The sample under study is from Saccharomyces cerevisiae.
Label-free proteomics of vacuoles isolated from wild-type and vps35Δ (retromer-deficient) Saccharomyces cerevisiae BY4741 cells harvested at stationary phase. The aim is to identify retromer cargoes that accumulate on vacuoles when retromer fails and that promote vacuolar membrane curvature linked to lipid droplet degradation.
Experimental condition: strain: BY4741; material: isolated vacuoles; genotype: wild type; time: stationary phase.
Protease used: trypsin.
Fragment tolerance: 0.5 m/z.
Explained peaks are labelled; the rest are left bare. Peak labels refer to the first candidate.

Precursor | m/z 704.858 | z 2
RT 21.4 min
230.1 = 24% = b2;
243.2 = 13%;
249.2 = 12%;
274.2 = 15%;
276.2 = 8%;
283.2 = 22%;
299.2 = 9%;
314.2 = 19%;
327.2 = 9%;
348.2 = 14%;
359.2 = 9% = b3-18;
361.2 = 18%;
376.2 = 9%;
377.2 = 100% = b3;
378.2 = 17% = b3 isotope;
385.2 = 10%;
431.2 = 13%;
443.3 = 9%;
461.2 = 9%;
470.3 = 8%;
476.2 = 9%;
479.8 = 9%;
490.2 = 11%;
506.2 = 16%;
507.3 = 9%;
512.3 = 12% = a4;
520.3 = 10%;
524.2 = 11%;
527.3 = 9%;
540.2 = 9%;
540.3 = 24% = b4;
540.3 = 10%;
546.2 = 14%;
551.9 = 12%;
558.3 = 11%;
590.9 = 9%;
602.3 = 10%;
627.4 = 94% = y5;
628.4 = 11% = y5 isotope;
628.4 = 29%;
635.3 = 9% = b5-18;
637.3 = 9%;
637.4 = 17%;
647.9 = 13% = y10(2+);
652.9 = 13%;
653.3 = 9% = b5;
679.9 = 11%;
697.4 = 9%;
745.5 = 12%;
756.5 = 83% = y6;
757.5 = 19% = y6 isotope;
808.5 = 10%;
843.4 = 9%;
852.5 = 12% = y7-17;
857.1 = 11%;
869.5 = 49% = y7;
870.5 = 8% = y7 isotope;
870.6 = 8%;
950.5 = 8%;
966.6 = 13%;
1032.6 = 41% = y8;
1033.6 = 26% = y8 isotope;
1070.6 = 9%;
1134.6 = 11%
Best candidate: NDFYLEPLIER
Chance of being right: 99%
Modified residues: none | Formula: C65H97N15O20 | Bonds covered: 6 of 10 | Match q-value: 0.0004 | Protein: Iron transport multicopper oxidase FET5 (FET5, P43561) | Protein's organism: Saccharomyces cerevisiae | Neutral mass: 1407.701 Da